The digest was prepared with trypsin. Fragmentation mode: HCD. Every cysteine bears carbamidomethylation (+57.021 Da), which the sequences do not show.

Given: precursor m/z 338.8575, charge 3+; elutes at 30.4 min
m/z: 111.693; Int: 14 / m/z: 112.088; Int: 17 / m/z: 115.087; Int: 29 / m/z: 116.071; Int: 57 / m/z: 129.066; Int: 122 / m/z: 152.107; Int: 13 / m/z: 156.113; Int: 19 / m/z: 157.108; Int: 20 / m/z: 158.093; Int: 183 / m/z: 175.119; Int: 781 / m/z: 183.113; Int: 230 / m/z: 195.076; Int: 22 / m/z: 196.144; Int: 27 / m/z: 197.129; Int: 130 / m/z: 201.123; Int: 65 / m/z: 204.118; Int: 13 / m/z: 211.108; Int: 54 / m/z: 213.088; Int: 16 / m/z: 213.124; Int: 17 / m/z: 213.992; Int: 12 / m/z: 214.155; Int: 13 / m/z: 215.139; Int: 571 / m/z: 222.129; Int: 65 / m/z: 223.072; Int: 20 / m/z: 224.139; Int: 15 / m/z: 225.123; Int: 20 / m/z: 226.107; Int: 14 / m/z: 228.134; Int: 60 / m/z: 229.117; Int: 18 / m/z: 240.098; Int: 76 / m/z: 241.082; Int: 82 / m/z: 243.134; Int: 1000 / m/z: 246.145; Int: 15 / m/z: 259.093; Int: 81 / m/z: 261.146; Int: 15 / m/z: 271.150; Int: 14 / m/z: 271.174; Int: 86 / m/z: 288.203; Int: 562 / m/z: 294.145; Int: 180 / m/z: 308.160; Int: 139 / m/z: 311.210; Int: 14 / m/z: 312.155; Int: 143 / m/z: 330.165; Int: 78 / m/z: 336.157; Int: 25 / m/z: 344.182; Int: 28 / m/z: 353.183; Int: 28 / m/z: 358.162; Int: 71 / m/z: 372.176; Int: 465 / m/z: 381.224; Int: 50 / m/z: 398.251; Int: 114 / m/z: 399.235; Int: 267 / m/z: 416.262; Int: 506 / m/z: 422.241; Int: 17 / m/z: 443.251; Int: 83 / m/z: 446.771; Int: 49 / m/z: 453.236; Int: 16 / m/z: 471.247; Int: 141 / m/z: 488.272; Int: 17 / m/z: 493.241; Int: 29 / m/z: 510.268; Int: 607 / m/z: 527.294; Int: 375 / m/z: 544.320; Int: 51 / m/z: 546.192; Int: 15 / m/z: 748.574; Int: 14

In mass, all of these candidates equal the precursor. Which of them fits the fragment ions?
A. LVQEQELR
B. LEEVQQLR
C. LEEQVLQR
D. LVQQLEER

Choice B, LEEVQQLR. Matching b and y ions: 2 for A, 7 for B, 4 for C and 1 for D.

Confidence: confident
Explained peaks: 175.119 y1+ | 288.203 y2+ | 416.262 y3+ | 544.320 y4+ | 243.134 b2+ | 372.176 b3+ | 471.247 b4+ | 157.108 y1-H2O+ | 158.093 y1-NH3+ | 271.174 y2-NH3+ | 398.251 y3-H2O+ | 399.235 y3-NH3+ | 527.294 y4-NH3+ | 225.123 b2-H2O+ | 453.236 b4-H2O+ | 215.139 a2+ | 344.182 a3+ | 443.251 a4+ | 201.123 int. EV-CO | 211.108 int. EV-H2O | 228.134 int. VQ | 229.117 int. EV | 241.082 int. EE-H2O | 259.093 int. EE | 358.162 int. EEV | 112.088 immonium R-NH3